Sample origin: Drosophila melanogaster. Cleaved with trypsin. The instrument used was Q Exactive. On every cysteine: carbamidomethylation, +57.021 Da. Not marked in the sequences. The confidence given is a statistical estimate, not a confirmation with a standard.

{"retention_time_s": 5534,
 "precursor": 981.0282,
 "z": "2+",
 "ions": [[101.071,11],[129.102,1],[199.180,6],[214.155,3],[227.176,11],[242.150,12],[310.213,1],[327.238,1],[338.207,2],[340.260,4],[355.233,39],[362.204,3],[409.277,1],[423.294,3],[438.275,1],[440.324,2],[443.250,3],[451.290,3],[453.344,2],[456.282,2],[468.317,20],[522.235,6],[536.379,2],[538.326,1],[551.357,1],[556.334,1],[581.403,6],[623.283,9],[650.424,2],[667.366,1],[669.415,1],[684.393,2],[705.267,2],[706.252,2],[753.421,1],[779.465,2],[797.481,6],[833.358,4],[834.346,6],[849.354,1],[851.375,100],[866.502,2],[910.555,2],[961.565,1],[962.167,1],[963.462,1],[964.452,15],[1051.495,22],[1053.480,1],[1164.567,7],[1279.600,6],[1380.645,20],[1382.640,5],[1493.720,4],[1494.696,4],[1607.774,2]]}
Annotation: 101.071 (Imm-Q), 129.102 (y1-18), 199.180 (a2), 214.155 (internal-LQ-28), 227.176 (b2), 242.150 (internal-LQ), 327.238 (a3), 338.207 (b3-17), 355.233 (b3), 362.204 (y3), 440.324 (a4), 443.250 (internal-LLTD), 451.290 (b4-17), 456.282 (internal-QLLT), 468.317 (b4), 522.235 (y4), 581.403 (b5), 623.283 (y5), 705.267 (internal-PMTCTN), 779.465 (b7-18), 797.481 (b7), 833.358 (y7-18), 834.346 (y7-17), 851.375 (y7), 910.555 (b8), 964.452 (y8), 1051.495 (y9), 1164.567 (y10), 1279.600 (y11), 1380.645 (y12), 1493.720 (y13)
What it could be:
* ILQLLTDLSIPMTCTNK	99%
Theoretical neutral mass: 1960.0373 Da
Share of listed intensity explained: 88%
Bond coverage: 12 of 16
Source protein: MIP05510p (CG12973, Q9VP43)
Protein positions: 1441-1457
Precursor neutral mass: 1960.042 Da
Residues whose order the peaks leave open: P11-M12, T15-K17